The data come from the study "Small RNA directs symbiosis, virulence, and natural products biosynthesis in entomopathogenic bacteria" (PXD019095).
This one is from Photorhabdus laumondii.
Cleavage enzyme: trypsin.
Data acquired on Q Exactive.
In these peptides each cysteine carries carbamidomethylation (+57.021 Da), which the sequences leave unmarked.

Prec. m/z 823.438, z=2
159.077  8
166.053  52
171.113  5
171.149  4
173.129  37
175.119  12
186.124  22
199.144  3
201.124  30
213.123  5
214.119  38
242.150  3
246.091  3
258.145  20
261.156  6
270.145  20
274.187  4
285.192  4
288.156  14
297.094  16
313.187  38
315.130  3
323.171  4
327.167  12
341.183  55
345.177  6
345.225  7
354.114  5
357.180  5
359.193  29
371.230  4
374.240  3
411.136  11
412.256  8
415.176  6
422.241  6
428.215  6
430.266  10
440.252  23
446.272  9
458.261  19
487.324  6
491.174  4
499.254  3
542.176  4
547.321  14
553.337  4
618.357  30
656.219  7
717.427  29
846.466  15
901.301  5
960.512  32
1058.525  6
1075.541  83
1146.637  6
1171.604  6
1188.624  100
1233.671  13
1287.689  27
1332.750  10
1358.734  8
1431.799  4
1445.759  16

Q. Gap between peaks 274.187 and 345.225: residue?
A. They sit 71.038 apart, and that matches alanine (A) (residue mass 71.037).

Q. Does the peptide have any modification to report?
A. No, none to report.

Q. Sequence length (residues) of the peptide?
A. 16 residues.

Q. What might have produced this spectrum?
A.
1. SISAVIDNEVATTAVR: 0.90

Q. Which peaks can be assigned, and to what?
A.
SA internal: 159.077
AV internal: 171.113
a2: 173.129
y1: 175.119
b2: 201.124
SAV internal: 258.145
b3-H2O: 270.145
y2: 274.187
b3: 288.156
b4-H2O: 341.183
ATTA internal: 345.177
y3: 345.225
b4: 359.193
ISAV internal: 371.230
a5: 430.266
b5-H2O: 440.252
y4: 446.272
b5: 458.261
y5: 547.321
b6-H2O: 553.337
y6: 618.357
y7: 717.427
y8: 846.466
y9: 960.512
y10: 1075.541
y11-NH3: 1171.604
y11: 1188.624
y12: 1287.689
y13: 1358.734
y14: 1445.759
Probably co-isolated: NVVVSAGTTSEILLNK (2+, m/z 822.96): b2 214.119, y2 261.156, b3 313.187, y3 374.240, b4 412.256, y4 487.324, y11 1146.637, y12 1233.671, y13 1332.750, y14 1431.799